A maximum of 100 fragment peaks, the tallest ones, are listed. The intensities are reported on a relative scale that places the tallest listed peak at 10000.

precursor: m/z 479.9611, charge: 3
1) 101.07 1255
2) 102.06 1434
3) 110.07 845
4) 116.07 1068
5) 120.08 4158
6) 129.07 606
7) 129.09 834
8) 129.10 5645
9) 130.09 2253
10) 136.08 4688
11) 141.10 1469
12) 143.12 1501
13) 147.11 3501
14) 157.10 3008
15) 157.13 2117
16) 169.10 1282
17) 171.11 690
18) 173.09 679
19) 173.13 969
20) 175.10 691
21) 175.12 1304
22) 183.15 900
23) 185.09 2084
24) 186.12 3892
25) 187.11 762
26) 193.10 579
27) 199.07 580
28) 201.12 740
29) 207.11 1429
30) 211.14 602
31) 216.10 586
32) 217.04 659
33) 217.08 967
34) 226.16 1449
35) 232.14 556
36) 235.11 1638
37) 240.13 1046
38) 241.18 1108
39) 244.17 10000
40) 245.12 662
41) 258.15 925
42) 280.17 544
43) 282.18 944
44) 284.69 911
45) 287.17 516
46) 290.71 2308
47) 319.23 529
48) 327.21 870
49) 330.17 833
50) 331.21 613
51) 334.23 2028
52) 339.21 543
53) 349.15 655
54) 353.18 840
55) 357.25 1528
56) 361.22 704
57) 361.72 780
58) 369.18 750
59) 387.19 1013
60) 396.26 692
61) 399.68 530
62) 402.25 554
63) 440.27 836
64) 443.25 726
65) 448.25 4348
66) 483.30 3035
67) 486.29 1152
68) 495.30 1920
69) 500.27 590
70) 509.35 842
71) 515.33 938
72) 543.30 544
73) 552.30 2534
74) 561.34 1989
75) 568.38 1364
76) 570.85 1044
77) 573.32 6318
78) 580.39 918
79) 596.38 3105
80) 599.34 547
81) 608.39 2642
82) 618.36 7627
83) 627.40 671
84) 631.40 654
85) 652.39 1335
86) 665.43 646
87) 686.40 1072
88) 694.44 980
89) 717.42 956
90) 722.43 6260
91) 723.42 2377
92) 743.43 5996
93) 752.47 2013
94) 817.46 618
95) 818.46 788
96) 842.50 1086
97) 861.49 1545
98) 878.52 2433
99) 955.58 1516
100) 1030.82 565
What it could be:
1) SPIK[+57.0215]IVGLSELPK, high, 90%
Mods: carbamidomethylation on K4
Precursor error: +0.8 ppm
Intensity explained: 40%
From protein: Alcohol dehydrogenase 3, mitochondrial (ADH3, P07246)
Protein positions: 343-355
Measured neutral mass: 1436.861 Da
Fragment matches:
  244.17 y2
  573.32 y5
  743.43 y7
  129.10 y1-H2O
  147.11 y1
  596.38 b5
  483.30 b4
  157.10 a2
  130.09 y1-NH3
  185.09 b2
  752.47 b7
  357.25 y3
  955.58 y9
  226.16 y2-H2O
  102.06 Imm-E
  568.38 a5
  486.29 y4
  842.50 y8
  686.40 y6
  240.13 internal GLS-H2O
  570.85 y10(2+)
  387.19 internal GLSE
  258.15 internal GLS
  330.17 internal LSE
  443.25 internal LSEL
  396.26 internal PIK[+57.0215]
  627.40 y11(2+)
  665.43 internal PIK[+57.0215]IVG
  280.17 b3-H2O
  287.17 y5(2+)

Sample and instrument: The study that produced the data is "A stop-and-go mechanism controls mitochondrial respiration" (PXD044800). Organism of origin: Saccharomyces cerevisiae. Recorded for this sample: material: mitochondria. Proteolytic enzyme: trypsin. Measured on Orbitrap Exploris 480.